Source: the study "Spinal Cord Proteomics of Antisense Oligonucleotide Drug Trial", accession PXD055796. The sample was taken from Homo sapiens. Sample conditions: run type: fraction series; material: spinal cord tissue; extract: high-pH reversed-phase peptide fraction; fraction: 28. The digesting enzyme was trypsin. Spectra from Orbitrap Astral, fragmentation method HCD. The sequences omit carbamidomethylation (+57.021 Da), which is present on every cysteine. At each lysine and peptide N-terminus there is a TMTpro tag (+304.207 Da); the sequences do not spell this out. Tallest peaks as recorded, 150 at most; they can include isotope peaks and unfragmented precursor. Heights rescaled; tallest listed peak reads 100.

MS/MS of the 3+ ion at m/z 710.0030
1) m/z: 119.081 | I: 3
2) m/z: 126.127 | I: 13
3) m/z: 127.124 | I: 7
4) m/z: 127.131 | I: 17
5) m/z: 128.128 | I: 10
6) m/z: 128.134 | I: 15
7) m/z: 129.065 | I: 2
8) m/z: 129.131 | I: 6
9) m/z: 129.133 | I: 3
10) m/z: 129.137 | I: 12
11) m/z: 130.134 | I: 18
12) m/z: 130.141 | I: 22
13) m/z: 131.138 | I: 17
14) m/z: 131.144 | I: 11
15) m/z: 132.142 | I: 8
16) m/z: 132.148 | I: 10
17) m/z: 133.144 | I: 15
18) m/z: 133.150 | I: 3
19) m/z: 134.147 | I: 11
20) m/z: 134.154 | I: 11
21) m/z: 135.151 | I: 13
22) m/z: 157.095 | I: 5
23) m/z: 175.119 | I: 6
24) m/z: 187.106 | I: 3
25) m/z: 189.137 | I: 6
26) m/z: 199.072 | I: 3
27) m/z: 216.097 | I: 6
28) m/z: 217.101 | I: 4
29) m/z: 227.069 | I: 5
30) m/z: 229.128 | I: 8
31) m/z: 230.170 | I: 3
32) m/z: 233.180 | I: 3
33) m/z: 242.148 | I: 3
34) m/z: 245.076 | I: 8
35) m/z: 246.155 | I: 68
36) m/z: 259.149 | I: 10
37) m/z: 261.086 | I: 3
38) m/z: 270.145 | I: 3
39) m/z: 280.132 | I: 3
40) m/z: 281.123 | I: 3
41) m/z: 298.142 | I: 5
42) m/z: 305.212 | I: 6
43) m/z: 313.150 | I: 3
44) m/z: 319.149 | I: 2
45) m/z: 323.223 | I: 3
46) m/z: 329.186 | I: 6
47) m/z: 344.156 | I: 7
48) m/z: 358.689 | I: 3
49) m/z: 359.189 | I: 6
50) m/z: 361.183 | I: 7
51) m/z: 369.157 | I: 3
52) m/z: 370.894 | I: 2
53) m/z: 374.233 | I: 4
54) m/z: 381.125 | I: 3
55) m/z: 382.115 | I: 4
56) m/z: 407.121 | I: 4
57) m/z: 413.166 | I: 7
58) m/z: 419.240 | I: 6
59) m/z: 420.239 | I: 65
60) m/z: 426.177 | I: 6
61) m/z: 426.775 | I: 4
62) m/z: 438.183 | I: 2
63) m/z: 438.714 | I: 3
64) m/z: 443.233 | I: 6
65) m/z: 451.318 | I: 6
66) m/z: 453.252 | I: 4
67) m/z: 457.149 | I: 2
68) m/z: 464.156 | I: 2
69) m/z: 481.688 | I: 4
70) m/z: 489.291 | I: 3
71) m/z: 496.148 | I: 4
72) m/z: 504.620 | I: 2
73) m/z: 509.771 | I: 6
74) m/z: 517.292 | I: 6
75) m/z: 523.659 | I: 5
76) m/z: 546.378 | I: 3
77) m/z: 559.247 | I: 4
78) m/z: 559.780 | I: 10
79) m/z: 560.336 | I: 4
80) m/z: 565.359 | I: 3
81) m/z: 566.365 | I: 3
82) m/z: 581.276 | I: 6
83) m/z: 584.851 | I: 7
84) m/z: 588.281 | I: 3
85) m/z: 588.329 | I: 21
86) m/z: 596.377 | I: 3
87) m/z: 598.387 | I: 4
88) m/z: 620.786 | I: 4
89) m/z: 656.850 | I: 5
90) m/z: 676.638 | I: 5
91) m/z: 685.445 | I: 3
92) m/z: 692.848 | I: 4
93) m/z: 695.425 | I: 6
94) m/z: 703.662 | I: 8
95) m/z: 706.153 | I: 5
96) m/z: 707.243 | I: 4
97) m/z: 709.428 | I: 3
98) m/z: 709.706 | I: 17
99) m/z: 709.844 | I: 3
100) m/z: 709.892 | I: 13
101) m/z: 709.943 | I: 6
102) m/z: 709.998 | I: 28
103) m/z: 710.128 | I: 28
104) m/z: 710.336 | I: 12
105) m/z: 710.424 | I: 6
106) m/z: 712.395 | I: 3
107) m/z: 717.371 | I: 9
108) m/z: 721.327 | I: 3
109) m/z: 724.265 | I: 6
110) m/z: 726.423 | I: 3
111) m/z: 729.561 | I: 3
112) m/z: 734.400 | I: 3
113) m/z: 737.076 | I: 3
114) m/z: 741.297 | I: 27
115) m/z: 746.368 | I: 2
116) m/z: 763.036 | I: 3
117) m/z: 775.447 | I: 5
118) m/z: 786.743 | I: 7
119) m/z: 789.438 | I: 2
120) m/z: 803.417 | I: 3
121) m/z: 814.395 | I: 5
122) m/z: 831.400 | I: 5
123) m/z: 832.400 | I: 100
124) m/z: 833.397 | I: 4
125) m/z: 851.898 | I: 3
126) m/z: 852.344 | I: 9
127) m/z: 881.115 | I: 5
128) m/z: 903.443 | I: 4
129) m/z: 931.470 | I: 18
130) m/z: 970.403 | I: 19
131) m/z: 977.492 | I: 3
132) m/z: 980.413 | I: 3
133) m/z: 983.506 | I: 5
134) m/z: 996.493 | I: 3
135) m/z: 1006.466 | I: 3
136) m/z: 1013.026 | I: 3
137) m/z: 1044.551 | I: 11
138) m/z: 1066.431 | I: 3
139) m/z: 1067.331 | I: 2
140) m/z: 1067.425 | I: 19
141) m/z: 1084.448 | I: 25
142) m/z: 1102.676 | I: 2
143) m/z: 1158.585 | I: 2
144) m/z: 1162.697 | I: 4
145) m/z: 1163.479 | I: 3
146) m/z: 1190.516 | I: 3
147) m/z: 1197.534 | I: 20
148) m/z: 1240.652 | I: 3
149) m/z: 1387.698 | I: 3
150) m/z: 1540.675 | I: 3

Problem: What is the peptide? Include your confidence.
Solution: DPAEDVINTQCGYDAR - very high, 99%

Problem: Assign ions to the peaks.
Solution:
reporter ion	126.127
reporter ion	127.124
reporter ion	127.131
reporter ion	128.128
reporter ion	128.134
reporter ion	129.131
reporter ion	129.133
reporter ion	129.137
reporter ion	130.134
reporter ion	130.141
reporter ion	131.138
reporter ion	131.144
reporter ion	132.142
reporter ion	132.148
reporter ion	133.144
reporter ion	133.150
reporter ion	134.147
reporter ion	134.154
reporter ion	135.151
y1	175.119
internal NT	216.097
y2-NH3	229.128
internal ED	245.076
y2	246.155
internal PAE	298.142
cleaved tag	305.212
y3-NH3	344.156
y3	361.183
internal CGY	381.125
internal PAED	413.166
b1	420.239
y7-H2O++	426.177
a2	489.291
internal CGYD	496.148
b2	517.292
a3	560.336
y5	581.276
b3	588.329
p+++	709.998
p+++ isotope	710.336
b4	717.371
y6-NH3	724.265
y6	741.297
b5-H2O	814.395
b5	832.400
b5 isotope	833.397
b6	931.470
y8	970.403
b7	1044.551
y9-H2O	1066.431
y9-NH3	1067.425
y9	1084.448
b8	1158.585
y10	1197.534
b10	1387.698
y13	1540.675

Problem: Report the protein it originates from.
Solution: Tetraspanin-5 (TSPAN5, P62079), residues 190 to 205.

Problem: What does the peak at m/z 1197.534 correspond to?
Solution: The peak at m/z 1197.534 is the ion y10, which here means the last 10 residues (INTQCGYDAR), charge 1+.

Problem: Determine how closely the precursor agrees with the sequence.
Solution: Calc. m/z 710.0027, error +0.4 ppm.